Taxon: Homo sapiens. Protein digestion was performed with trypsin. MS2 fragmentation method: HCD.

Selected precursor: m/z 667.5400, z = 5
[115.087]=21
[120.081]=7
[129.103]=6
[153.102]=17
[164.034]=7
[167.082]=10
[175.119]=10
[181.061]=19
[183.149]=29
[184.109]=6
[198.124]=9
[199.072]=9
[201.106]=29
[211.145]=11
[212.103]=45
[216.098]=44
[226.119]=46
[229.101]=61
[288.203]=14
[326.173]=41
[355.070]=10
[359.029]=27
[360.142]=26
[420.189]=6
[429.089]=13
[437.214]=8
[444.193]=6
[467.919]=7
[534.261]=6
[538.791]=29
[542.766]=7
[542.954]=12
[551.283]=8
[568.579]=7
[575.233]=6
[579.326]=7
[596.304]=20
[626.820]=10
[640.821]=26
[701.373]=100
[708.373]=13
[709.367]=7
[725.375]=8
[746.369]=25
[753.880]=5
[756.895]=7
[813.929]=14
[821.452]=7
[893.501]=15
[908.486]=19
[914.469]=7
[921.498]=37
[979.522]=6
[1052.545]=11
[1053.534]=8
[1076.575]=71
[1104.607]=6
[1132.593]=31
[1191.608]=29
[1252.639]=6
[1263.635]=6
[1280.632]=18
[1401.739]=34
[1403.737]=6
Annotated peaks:
* 175.119 = y1 +R
* 579.326 = y4 +EFK
* 708.373 = y5 +E
* 821.452 = y6 +L
* 908.486 = y7 +S
* 979.522 = y8 +A
* 1076.575 = y9 +P
* 538.791 = y9²⁺
* 1191.608 = y10 +D
* 596.304 = y10²⁺
* 1401.739 = y12 +PI
* 701.373 = y12²⁺
* 467.919 = y12³⁺
* 813.929 = y14²⁺ +PQ
* 542.954 = y14³⁺
* 216.098 = b2 +SQ
* 444.193 = b4 +PM
* 575.233 = b5 +M
* 756.895 = y13-NH3²⁺
* 199.072 = b2-NH3
* 326.173 = internal PID
* 360.142 = internal PMM
* 437.214 = internal PNPQ
* 551.283 = internal PQPID
* 120.081 = immonium F
First choice: SQPMMPVSRPMGPVPNPQPIDPASLEEFKR isolated at M+1
Assignment confidence: 0.90
Matched intensity: 46% | Bonds covered: 13 of 29 | Organism: Homo sapiens | Measured neutral mass: 3332.664 Da (M+1 peak) | Residues the ladder does not order: S1-Q2, P3-M4, P6-N16, P17-Q18, P19-I20, E27-K29